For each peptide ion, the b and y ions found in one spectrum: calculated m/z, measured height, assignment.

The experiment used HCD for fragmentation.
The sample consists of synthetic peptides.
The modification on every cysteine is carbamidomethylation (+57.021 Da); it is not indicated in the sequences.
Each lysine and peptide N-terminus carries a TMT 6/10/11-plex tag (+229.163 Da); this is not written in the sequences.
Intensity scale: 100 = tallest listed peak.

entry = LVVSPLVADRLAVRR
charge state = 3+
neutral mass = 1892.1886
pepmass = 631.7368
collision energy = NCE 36
#m/z;I(rel);label
175.119;100;y1+
307.708;5;y5++
343.254;25;b1+
385.759;25;y6++
430.288;2;y3+
442.323;21;b2+
541.391;15;b3+
614.410;5;y5+
628.423;22;b4+
640.400;7;b10++
676.910;3;y12++
696.942;4;b11++
726.444;4;y13++
732.461;4;b12++
775.978;8;y14++
781.995;7;b13++
838.560;20;b6+
860.046;31;b14++
937.628;4;b7+
1008.665;2;b8+
1123.692;7;b9+
$$$$

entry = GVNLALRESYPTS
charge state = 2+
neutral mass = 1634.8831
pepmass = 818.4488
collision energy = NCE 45
#m/z;I(rel);label
207.098;20;y2+
287.192;64;b1+
304.150;35;y3+
386.260;33;b2+
467.214;3;y4+
477.308;9;b7++
500.303;100;b3+
541.830;3;b8++
613.387;79;b4+
666.877;2;b10++
684.424;88;b5+
797.508;19;b6+
839.389;2;y7+
952.473;2;y8+
1023.511;2;y9+
1136.595;2;y10+
1250.638;2;y11+
$$$$

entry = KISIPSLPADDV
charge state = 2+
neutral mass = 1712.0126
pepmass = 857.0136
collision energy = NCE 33
#m/z;I(rel);label
118.086;1;y1+
233.113;4;y2+
348.140;5;y3+
419.177;4;y4+
516.230;100;y5+
542.860;67;b6++
587.428;13;b1+
599.402;76;b7++
629.314;8;y6+
647.929;6;b8++
683.447;13;b9++
700.512;10;b2+
740.961;23;b10++
787.544;24;b3+
798.474;28;b11++
813.399;16;y8+
900.628;58;b4+
1084.713;22;b6+
1197.797;39;b7+
$$$$

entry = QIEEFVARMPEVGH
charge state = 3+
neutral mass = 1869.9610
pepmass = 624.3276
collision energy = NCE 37
#m/z;I(rel);label
120.081;12;immonium F
156.077;100;y1+
213.098;48;y2+
312.167;9;y3+
358.229;15;b1+
471.313;10;b2+
538.262;6;y5+
571.792;2;y10++
600.355;11;b3+
601.840;18;b8++
667.360;6;b9++
669.302;1;y6+
715.887;3;b10++
729.398;21;b4+
757.377;1;y13++
780.408;73;b11++
825.404;2;y7+
829.942;17;b12++
858.453;45;b13++
876.466;11;b5+
896.441;5;y8+
975.535;4;b6+
995.509;2;y9+
1046.572;2;b7+
1142.578;1;y10+
1559.809;1;b11+
$$$$

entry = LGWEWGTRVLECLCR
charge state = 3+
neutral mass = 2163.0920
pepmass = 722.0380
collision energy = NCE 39
#m/z;I(rel);label
175.119;81;y1+
335.150;15;y2+
343.254;52;b1+
400.276;31;b2+
448.234;15;y3+
586.355;43;b3+
608.264;36;y4+
632.318;9;y10++
657.861;7;b9++
714.404;29;b10++
715.398;100;b4+
725.358;71;y11++
737.307;33;y5+
778.925;56;b11++
850.391;59;y6+
858.940;30;b12++
901.477;32;b5+
911.430;37;y14++
949.459;48;y7+
958.498;26;b6+
995.497;16;b14++
1059.546;9;b7+
$$$$

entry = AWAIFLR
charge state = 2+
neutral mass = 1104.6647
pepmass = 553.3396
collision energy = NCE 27
#m/z;I(rel);label
175.119;100;y1+
288.203;7;y2+
301.207;37;b1+
435.271;3;y3+
487.287;10;b2+
548.355;4;y4+
558.324;16;b3+
619.393;10;y5+
671.408;38;b4+
805.472;18;y6+
818.476;36;b5+
931.560;21;b6+
$$$$